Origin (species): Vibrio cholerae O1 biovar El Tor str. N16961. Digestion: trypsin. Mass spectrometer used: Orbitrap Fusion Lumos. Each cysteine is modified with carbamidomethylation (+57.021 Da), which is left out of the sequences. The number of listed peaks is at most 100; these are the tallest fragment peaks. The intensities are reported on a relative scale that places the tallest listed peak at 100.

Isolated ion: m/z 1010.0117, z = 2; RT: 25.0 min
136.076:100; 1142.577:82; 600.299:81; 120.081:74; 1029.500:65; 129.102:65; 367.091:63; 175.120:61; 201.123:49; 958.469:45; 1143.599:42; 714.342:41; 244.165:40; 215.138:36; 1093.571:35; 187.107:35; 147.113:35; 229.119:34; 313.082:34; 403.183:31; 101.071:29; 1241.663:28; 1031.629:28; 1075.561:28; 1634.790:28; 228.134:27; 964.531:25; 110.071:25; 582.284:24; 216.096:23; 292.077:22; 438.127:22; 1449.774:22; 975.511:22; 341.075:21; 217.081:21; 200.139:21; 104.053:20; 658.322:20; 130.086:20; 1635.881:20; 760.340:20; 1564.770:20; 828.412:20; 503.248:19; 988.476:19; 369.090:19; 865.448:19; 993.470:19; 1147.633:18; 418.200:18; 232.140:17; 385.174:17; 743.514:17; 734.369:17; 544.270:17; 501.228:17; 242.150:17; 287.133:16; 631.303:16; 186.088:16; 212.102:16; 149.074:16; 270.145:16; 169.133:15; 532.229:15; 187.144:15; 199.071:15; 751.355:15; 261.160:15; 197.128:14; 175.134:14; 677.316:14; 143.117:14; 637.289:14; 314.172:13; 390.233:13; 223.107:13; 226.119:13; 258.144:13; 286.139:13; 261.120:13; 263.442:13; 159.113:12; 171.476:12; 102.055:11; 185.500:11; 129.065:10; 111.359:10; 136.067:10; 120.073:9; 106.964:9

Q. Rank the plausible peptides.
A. VESSLDFVIAMLNPDGSPK
Confidence: very high

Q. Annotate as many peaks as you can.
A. 147.113: y1, 244.165: y2, 503.248: y5, 600.299: y6, 714.342: y7, 958.469: y9, 1029.500: y10, 1142.577: y11, 1241.663: y12, 229.119: b2, 403.183: b4, 631.303: b6, 129.102: y1-18, 130.086: y1-17, 314.172: y3-17, 582.284: y6-18, 385.174: b4-18, 201.123: a2, 102.055: immonium E, 104.053: immonium M, 120.081: immonium F

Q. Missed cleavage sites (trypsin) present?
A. None were missed.

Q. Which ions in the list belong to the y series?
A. y1, y2, y5, y6, y7, y9, y10, y11 and y12.

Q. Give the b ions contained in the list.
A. b2, b4 and b6.